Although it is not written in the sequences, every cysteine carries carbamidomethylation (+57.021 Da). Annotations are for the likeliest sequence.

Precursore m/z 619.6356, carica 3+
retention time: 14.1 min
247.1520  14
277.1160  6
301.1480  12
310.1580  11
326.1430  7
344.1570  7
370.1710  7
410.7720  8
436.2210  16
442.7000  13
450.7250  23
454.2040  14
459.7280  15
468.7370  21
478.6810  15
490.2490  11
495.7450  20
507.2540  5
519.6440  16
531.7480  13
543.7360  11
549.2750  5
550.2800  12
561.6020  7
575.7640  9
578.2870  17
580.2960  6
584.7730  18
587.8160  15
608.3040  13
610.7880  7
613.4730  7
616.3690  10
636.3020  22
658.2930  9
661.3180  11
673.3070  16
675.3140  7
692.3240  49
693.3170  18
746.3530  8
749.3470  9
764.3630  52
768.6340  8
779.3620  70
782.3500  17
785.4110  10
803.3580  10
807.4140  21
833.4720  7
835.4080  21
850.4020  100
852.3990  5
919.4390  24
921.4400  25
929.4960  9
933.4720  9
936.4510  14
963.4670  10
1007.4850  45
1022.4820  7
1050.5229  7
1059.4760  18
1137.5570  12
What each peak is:
- y4, 436.2210
- y5, 507.2540
- y6, 578.2870
- y7, 692.3240
- y8, 779.3620
- y9, 850.4020
- y10, 921.4400
- y11, 1022.4820
- b5, 549.2750
- b6, 636.3020
- b7, 764.3630
- b8, 835.4080
- b9, 936.4510
- b9^2+, 468.7370
- b10, 1007.4850
- y7-NH3, 675.3140
- b7-H2O, 746.3530
- b9-NH3, 919.4390
- b9-H2O^2+, 459.7280
- b10-NH3^2+, 495.7450
- a8, 807.4140
- internal QAT, 301.1480
- internal AASN, 344.1570
Peptide call: RAYSASQATAASNAASSSR [99%]
Modifications: none; Chemical formula: C73H121N27O30; Precursor mass error: +4.1 ppm; Explained intensity: 56%; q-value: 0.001; Observed mass: 1855.885 Da; Specificity: one end was not made by the enzyme

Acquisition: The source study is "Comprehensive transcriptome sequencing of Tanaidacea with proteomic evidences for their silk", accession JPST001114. Organism(s): Zeuxo ezoensis. Proteins were subjected to digestion with trypsin. The experiment used timsTOF Pro as its mass spectrometer.